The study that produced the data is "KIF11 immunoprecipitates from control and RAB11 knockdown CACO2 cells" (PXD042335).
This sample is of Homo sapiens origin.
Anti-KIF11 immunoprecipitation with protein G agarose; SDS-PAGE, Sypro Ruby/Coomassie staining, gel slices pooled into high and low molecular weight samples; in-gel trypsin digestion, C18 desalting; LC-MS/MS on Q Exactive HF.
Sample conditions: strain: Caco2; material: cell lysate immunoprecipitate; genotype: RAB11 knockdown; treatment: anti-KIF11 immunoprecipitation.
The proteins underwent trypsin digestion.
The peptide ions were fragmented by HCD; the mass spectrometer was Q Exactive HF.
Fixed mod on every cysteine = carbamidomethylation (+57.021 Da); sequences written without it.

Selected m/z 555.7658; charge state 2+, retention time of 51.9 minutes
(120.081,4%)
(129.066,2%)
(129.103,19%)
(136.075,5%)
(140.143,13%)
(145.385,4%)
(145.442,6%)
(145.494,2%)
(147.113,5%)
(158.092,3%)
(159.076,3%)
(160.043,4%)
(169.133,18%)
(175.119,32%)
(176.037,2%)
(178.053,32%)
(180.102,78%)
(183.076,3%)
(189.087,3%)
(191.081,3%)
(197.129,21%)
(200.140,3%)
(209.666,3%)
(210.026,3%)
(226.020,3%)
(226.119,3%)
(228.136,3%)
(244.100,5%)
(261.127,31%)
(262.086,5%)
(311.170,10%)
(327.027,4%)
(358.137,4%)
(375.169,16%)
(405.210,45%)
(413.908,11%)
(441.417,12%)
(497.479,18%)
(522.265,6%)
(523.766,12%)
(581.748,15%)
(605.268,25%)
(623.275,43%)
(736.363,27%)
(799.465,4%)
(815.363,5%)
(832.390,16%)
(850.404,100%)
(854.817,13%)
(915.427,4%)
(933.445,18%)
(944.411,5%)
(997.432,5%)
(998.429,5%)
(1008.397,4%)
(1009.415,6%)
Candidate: LM[Oxidation]NLW[Dioxidation]TER
Conf.: 90%
PTMs: oxidation on M2 and dioxidation on W5
Calculated monoisotopic mass: 1109.5175 Da
Mass error: -0.4 ppm
Matched intensity: 56%
Backbone bonds with an ion: 6 of 7
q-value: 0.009
Protein: Kinesin-like protein KIF11 (KIF11, P52732)
Protein positions: 725-732
Observed mass: 1109.517 Da
Labelled peaks:
y1: 175.12
y3: 405.21
y4: 623.28
y5: 736.36
y6: 850.40
y7: 997.43
b2: 261.13
b3: 375.17
y1-NH3: 158.09
y4-H2O: 605.27
y6-H2O: 832.39
y7-CH4SO: 933.45
b2-CH4SO: 197.13
b3-CH4SO: 311.17
parent-CH4SO++: 523.77
int(NL-CO): 200.14
int(NL): 228.14
int(M[Oxidation]N): 262.09
y7 13C: 998.43